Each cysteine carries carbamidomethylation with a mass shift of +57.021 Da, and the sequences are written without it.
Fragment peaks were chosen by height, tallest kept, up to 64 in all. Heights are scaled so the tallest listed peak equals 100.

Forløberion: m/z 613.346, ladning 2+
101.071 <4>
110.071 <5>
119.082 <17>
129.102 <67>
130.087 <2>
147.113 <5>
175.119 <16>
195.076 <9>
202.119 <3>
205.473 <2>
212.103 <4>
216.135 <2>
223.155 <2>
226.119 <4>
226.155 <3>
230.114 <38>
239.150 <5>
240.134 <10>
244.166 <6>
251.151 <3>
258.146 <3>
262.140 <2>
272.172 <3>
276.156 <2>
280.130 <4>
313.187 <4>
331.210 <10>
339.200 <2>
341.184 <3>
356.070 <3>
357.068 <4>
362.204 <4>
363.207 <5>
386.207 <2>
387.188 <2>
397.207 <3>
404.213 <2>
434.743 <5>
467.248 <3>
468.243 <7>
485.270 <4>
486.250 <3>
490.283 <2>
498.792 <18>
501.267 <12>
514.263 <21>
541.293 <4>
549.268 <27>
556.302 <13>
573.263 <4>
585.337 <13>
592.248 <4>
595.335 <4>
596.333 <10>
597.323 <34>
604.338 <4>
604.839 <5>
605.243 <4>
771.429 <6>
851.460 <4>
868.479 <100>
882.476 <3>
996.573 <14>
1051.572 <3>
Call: TQKPSKPFHR, 99%
Formula: C55H88N18O14; Theoretical neutral mass: 1224.6727 Da; Matched intensity: 43%; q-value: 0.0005; Organism: Homo sapiens; Observed mass: 1224.677 Da; Order not shown by the fragments: T1-Q2, S5-K6, P7-H9
Peak assignments: imm(Q) (101.071) | imm(H) (110.071) | y1 (175.119) | a2 (202.119) | b2-H2O (212.103) | internal SK (216.135) | internal KP (226.155) | b2 (230.114) | internal KPS (313.187) | b3-NH3 (341.184) | y7++ (434.743) | y8-NH3++ (490.283) | y8++ (498.792) | y4 (556.302) | p-H2O++ (604.338) | p-H2O++ isotope (604.839) | y6 (771.429) | y7-NH3 (851.460) | y7 (868.479) | y8 (996.573) | b9 (1051.572)

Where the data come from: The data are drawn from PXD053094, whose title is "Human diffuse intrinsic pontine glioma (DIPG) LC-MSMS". Material from Homo sapiens was analysed. The digest was prepared with trypsin. The fragmentation method was HCD, and the measurements were made on Q Exactive HF.